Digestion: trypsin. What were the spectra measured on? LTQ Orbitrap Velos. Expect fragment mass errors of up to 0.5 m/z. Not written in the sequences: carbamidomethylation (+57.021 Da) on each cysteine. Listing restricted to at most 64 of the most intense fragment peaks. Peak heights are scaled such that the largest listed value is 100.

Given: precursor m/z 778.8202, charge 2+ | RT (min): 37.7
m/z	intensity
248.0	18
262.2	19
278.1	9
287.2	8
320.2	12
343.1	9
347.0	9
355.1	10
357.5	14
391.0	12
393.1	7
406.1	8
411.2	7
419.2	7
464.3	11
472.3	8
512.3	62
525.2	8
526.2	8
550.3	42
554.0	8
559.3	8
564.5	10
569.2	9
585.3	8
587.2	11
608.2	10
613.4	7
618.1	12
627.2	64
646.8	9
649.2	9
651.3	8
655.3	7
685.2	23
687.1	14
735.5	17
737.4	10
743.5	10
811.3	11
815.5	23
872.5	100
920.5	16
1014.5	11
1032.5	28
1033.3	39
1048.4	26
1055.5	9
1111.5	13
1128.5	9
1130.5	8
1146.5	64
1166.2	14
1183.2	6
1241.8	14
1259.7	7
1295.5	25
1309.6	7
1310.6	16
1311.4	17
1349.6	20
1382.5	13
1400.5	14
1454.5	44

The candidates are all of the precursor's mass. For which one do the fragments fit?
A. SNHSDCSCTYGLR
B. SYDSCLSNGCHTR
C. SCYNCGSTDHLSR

Select C (SCYNCGSTDHLSR).

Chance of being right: 99%
Peak annotations: y2 at 262.2; y4 at 512.3; y5 at 627.2; y7 at 815.5; y8 at 872.5; y9 at 1032.5; y10 at 1146.5; y11 at 1309.6; y11(2+) at 655.3; y12(2+) at 735.5; b2 at 248.0; b3 at 411.2; b4 at 525.2; b5 at 685.2; b11 at 1295.5; b12 at 1382.5; y9-H2O at 1014.5; y10-H2O at 1128.5; b3-H2O at 393.1; b7-H2O at 811.3